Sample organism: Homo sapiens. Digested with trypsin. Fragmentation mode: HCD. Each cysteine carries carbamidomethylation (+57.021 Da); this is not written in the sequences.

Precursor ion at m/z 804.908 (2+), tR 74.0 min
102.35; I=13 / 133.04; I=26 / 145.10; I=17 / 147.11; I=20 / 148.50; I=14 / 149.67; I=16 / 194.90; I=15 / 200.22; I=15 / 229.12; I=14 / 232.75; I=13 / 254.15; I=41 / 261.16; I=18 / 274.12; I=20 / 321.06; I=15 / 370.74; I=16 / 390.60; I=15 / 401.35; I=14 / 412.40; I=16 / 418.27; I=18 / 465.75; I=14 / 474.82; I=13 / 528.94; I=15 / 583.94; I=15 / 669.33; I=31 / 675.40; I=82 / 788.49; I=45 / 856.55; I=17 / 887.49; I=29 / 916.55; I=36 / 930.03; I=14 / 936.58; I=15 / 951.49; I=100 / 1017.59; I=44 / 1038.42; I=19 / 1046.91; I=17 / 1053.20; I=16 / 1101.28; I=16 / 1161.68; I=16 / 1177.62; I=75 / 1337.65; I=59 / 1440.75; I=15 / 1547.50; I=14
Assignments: Imm-C(cam) 133.04, y1 147.11, b3-18 254.15, int IC 274.12, y4 418.27, y12(2+) 669.33, y7 675.40, y8 788.49, y9 916.55, y10 1017.59, y11 1177.62, y12 1337.65
Candidates: {"ASICCTQLGSLSALK": 0.99}
Mods: only the fixed ones
Formula: C66H117N19O23S2
Calculated mass: 1607.8011 Da
Share of listed intensity explained: 47%
Organism: Homo sapiens
Neutral mass: 1607.801 Da